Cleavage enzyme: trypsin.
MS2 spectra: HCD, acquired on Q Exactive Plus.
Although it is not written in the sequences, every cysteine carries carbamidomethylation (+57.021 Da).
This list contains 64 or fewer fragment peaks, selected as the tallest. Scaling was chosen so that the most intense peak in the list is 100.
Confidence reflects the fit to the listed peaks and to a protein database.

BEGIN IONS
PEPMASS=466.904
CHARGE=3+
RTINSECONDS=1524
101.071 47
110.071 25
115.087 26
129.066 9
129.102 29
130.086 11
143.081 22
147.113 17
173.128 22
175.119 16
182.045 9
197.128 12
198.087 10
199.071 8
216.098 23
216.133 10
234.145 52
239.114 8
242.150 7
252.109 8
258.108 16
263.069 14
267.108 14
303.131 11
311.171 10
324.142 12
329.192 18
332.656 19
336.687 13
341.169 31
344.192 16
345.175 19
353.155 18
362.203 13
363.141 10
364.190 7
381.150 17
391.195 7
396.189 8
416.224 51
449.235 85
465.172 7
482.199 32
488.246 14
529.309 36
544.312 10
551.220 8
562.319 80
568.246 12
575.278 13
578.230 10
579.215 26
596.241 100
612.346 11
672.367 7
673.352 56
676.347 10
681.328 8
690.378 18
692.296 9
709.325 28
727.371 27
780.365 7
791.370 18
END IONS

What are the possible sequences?
NTHENIQLSQSK 99%

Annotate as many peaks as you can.
101.071 -> immonium Q, 110.071 -> immonium H, 129.102 -> y1-H2O+, 130.086 -> y1-NH3+, 147.113 -> y1+, 198.087 -> b2-H2O+, 199.071 -> b2-NH3+, 216.098 -> b2+, 216.133 -> y2-H2O+, 234.145 -> y2+, 239.114 -> int(TH), 242.150 -> int(IQ), 267.108 -> int(HE), 303.131 -> int(SQS), 336.687 -> y6-H2O++, 344.192 -> y3-H2O+, 345.175 -> y3-NH3+, 353.155 -> b3+, 362.203 -> y3+, 363.141 -> int(HEN-H2O), 381.150 -> int(HEN), 449.235 -> y4+, 465.172 -> b4-NH3+, 482.199 -> b4+, 544.312 -> y5-H2O+, 562.319 -> y5+, 568.246 -> a5+, 578.230 -> b5-H2O+, 579.215 -> b5-NH3+, 596.241 -> b5+, 672.367 -> y6-H2O+, 673.352 -> y6-NH3+, 681.328 -> a6+, 690.378 -> y6+, 692.296 -> b6-NH3+, 709.325 -> b6+